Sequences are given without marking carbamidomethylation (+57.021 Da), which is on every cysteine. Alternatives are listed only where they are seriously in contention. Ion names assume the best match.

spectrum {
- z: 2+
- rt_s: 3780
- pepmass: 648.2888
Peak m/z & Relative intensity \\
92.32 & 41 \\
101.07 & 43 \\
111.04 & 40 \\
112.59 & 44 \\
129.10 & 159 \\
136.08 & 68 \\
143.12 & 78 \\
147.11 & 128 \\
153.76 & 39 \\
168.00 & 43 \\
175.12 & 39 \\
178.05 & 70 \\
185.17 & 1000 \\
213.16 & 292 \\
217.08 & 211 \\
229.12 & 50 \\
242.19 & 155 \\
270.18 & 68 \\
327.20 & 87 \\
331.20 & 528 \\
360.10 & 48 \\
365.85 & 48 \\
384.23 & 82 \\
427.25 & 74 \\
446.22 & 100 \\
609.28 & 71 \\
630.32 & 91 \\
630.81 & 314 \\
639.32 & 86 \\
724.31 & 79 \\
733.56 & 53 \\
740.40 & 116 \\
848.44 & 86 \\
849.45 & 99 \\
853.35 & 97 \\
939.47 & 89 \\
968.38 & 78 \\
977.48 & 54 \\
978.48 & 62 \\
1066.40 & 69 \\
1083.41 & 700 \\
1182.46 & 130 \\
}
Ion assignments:
147.11	y1 +K
331.20	y3 +PS
446.22	y4 +D
609.28	y5 +Y
724.31	y6 +D
853.35	y7 +E
968.38	y8 +D
1083.41	y9 +D
1182.46	y10 +V
213.16	b2 +LV
129.10	y1-H2O
1066.40	y9-NH3
185.17	a2
360.10	int. DDE
136.08	Y immonium
Peptide call: LVDDEDYDPSK (99%)
Modified residues: none
Formula: C55H82N12O24
Monoisotopic mass: 1294.5565 Da
Mass error: +5.1 ppm
Cleavages seen: 9 of 10
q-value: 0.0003
Protein match: DNA topoisomerase 2 (TOP2, P06786)
Residues the ladder does not order: P9-S10

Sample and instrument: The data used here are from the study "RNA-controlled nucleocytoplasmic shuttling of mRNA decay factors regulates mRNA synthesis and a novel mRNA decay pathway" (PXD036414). The sample derives from Saccharomyces cerevisiae. Conditions of this sample: treatment: anti-FLAG pull-down (bait Xrn1-FLAG); extract: SDS-PAGE in-gel tryptic digest. Peptides were produced with trypsin as the protease. These are HCD spectra acquired on Q Exactive.